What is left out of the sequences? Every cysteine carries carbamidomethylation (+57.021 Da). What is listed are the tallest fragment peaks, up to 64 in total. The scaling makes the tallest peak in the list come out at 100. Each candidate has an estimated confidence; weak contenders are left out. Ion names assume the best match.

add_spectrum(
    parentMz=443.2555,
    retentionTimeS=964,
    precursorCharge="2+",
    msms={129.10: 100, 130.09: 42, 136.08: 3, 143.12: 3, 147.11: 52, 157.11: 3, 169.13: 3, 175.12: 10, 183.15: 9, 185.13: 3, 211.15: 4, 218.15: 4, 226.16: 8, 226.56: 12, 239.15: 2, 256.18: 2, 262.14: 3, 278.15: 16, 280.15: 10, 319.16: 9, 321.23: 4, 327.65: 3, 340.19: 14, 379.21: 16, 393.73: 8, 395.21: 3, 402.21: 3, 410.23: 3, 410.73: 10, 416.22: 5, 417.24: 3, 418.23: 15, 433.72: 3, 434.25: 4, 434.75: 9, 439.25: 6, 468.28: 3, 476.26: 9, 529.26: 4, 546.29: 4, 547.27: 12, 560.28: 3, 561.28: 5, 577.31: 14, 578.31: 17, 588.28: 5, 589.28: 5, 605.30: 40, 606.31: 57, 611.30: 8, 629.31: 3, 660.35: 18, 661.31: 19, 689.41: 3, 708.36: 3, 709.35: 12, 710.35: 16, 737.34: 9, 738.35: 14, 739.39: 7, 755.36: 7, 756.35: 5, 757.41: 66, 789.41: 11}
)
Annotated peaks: {"129.10": "y1-H2O", "757.41": "y7", "147.11": "y1", "130.09": "y1-NH3", "660.35": "y6", "379.21": "y7(2+)", "418.23": "y4", "340.19": "int. PLE", "547.27": "y5", "319.16": "y3", "434.75": "prec-NH3(2+)", "611.30": "int. PLEVGD", "226.16": "b2", "439.25": "int. PLEV", "434.25": "prec-H2O(2+)", "529.26": "y5-H2O", "321.23": "b3-H2O", "262.14": "y2", "468.28": "b4"}
ID: KPLEVGDK 0.99
Formula: C39H68N10O13
Theoretical neutral mass: 884.4967 Da
Mass error: -0.3 ppm
Share of listed intensity explained: 50%
Cleavages seen: 7 of 7
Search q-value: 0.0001
From protein: DNA-directed RNA polymerase subunit beta (rpoB, H9UF09)
Residues: 931-938
Stretches of unproven order: none

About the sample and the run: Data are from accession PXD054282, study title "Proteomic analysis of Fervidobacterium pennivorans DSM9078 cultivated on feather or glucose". The biological source of the sample is Fervidobacterium pennivorans DSM 9078. The sample: strain: DSM 9078; genome: CP003260. Enzymatic digestion was performed using trypsin. The mass spectrometer was Orbitrap Exploris 480.